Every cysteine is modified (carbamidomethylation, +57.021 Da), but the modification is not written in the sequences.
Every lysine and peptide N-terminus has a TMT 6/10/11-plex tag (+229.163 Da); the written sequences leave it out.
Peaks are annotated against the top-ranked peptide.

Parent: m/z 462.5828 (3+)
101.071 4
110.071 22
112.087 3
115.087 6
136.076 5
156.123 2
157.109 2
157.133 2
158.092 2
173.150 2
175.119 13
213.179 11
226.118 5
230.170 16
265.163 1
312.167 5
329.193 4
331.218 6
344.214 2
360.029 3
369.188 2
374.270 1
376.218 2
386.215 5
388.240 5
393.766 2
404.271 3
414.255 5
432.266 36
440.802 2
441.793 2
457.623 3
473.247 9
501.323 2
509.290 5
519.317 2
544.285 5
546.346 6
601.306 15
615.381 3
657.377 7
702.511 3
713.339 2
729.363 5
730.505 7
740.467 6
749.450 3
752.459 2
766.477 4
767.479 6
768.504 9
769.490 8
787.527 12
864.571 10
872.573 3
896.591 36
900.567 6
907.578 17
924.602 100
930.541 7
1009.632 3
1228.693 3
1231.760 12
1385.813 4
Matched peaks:
101.071 immonium Q
112.087 immonium R-NH3
157.109 y1-H2O
158.092 y1-NH3
175.119 y1
230.170 whole tag
312.167 y3-NH3
329.193 y3
331.218 b1
369.188 y4-NH3
386.215 y4
404.271 a2
414.255 b2-H2O
432.266 b2
473.247 y5
501.323 a3
544.285 y6
601.306 y7
657.377 b4
729.363 y8
Suggested sequence: TTPQQGASGPGR
Match confidence: 0.99
Molecular formula: C54[13C]4H97N18[15N]O20
Calculated mass: 1384.7262 Da
Cleavages seen: 9 of 11
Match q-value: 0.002
Source protein: Rho guanine nucleotide exchange factor 5 (ARHGEF5, Q12774)
Taxon: Homo sapiens
Measured neutral mass: 1384.727 Da

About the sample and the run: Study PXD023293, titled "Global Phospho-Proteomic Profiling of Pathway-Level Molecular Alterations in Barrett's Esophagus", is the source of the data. Origin (species): Homo sapiens. Experimental condition: material: esophageal biopsy; multiplexed: Barrett's esophagus, paired adjacent normal and non-Barrett's control biopsies. The protease here was trypsin. The mass spectrometer used for acquisition was Q Exactive HF-X. The software merged each recognised isotope cluster into one peak at charge 1.